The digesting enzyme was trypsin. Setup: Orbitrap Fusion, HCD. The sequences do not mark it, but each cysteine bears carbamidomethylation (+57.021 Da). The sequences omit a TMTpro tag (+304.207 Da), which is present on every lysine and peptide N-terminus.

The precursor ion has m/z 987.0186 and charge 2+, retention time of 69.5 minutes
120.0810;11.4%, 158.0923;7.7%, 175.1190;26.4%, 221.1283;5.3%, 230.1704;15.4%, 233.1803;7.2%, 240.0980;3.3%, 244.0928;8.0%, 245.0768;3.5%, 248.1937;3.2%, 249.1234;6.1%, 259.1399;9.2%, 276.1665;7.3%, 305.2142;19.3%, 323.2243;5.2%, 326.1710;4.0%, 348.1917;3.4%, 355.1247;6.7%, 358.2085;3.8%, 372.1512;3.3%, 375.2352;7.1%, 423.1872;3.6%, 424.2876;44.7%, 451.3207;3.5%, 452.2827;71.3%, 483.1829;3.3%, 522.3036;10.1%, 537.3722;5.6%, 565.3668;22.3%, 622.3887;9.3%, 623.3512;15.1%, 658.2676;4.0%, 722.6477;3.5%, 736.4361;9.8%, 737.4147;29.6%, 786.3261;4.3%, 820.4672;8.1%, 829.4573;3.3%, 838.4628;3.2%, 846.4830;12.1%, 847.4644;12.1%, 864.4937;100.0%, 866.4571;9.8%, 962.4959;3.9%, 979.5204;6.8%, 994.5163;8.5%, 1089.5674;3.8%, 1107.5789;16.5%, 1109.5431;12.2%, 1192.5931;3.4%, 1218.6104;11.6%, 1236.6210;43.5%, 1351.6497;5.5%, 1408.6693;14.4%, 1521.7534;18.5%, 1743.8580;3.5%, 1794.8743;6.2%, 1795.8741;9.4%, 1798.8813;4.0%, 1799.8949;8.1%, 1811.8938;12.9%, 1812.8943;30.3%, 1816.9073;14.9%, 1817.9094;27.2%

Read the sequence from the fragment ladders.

The neutral mass is 1972.023 Da for the 2+ precursor at m/z 987.0186.

y ladder from the C-terminus, baseline water + proton = 19.018:
y1 175.1190: +156.1012 = R
y2 276.1665: +101.0475 = T
y3 375.2352: +99.0687 = V
y4 522.3036: +147.0684 = F
y5 623.3512: +101.0476 = T
y6 736.4361: +113.0849 = L/I
y7 864.4937: +128.0576 = Q
y8 979.5204: +115.0267 = D
y9 1107.5789: +128.0585 = Q
y10 1236.6210: +129.0421 = E
y11 1351.6497: +115.0287 = D
y12 1408.6693: +57.0196 = G
y13 1521.7534: +113.0841 = L/I
Taking the last y ion from MH+ leaves 451.28 = F with the terminal +304.21

In the b series, reading runs from the N-terminus and begins at a proton (1.007):
b1 452.2827: +451.2754 = F with the terminal +304.21
b2 565.3668: +113.0841 = L/I
b3 622.3887: +57.0219 = G
b4 737.4147: +115.0260 = D
b5 866.4571: +129.0424 = E
b6 994.5163: +128.0592 = Q
b7 1109.5431: +115.0268 = D

The peptide assignment is FLGDEQDQITFVTR, for which the calculated mass is 1972.023 Da. The steps do not tell L from I, so the letters chosen there are not shown by the ladders.

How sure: 0.99
Ions assigned: F immonium = 120.0810, y1-NH3 = 158.0923, y1 = 175.1190, internal-TF-CO = 221.1283, internal-QD = 244.0928, internal-DE = 245.0768, internal-TF = 249.1234, y2-NH3 = 259.1399, y2 = 276.1665, cleaved tag = 305.2142, internal-TFV = 348.1917, y3-NH3 = 358.2085, internal-QDQ = 372.1512, y3 = 375.2352, a1 = 424.2876, b1 = 452.2827, y4 = 522.3036, a2 = 537.3722, b2 = 565.3668, b3 = 622.3887, y5 = 623.3512, y6 = 736.4361, b4 = 737.4147, a5 = 838.4628, y7-H2O = 846.4830, y7-NH3 = 847.4644, y7 = 864.4937, b5 = 866.4571, y8-NH3 = 962.4959, y8 = 979.5204, b6 = 994.5163, y9-H2O = 1089.5674, y9 = 1107.5789, b7 = 1109.5431, y10-H2O = 1218.6104, y10 = 1236.6210, y11 = 1351.6497, y12 = 1408.6693, y13 = 1521.7534